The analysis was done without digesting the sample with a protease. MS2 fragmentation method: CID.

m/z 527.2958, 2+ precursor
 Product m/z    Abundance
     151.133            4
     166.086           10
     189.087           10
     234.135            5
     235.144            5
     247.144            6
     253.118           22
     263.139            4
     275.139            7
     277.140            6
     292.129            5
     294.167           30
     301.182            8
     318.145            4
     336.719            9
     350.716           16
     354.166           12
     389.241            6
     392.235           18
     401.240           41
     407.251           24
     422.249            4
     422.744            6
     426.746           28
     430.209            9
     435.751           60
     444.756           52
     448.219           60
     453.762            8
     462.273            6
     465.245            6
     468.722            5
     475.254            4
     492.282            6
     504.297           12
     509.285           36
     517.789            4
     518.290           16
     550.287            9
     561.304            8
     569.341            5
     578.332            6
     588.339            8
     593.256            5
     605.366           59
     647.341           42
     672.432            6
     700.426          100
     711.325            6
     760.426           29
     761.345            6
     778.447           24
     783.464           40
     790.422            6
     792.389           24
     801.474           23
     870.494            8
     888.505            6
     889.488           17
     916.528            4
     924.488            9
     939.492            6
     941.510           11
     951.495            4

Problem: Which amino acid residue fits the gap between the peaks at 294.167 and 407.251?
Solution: Observed difference: 113.084. Matching residue: leucine or isoleucine (L/I). Residue mass: 113.084.

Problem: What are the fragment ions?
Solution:
y1 166.086
y2 253.118
y3 354.166
y5 550.287
y6 647.341
y7 760.426
y8 916.528
b2 294.167
b3 407.251
b5²⁺ 301.182
b6 700.426
b6²⁺ 350.716
b7 801.474
b7²⁺ 401.240
b8 888.505
b8²⁺ 444.756
b2-NH3 277.140
b3-H2O 389.241
b7-H2O 783.464
b7-H2O²⁺ 392.235
b8-H2O 870.494
b8-H2O²⁺ 435.751
a6 672.432
prec-H2O²⁺ 518.290
internal TS 189.087

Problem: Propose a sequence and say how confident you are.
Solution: {"HRLPPVTSF": "99%"}

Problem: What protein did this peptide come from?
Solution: Zinc finger protein 281 (ZNF281, Q9Y2X9), residues 55 to 63.

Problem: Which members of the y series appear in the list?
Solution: y1, y2, y3, y5, y6, y7 and y8.

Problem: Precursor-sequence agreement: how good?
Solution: Theoretical m/z = 527.2956, thus error = +0.3 ppm.

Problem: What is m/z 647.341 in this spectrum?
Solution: The annotation at m/z 647.341 is y6, which stands for the last 6 residues (PPVTSF), charge 1+.